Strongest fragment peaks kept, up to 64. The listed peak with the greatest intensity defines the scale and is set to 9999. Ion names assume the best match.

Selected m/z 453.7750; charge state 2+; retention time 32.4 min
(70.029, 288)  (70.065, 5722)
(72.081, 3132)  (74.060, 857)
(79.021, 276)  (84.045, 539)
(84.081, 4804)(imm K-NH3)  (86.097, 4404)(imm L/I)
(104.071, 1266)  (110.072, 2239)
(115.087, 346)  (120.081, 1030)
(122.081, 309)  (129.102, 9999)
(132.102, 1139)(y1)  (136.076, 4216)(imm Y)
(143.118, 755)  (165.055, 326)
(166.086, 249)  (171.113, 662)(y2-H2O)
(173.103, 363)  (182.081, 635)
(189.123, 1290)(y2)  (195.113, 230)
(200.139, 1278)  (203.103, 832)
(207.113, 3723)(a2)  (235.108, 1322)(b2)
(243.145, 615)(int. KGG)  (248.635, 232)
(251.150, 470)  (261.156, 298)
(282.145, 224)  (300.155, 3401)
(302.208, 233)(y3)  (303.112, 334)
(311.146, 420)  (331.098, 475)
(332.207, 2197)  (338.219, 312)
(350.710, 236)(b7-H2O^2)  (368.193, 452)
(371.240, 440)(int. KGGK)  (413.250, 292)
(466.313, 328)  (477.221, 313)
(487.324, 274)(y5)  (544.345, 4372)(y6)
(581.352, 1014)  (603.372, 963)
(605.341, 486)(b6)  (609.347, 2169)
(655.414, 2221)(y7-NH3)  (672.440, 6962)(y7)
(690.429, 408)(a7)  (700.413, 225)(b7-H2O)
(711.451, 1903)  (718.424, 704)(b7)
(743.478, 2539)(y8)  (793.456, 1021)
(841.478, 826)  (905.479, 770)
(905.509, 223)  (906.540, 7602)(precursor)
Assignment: YAKGGKIGL, probability 99%
Modified residues: none | Calculated mass: 905.5335 Da | Order taken from the database: G5-K6

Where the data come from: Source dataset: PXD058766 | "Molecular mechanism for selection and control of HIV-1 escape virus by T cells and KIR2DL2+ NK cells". The study's record names Homo sapiens and Human immunodeficiency virus 1. The sample: strain: CD4.221-C*12:02; material: B lymphoblastoid cells; treatment: HIV-1 NL4-3 PolV472A infection; genotype: virus Pol V472A mutant; time: 3 days post infection; extract: HLA class I peptides (W6/32 immunoprecipitation); fraction: even fraction pool. No protease step here; the peptides were measured undigested. Instrument: Q Exactive HF.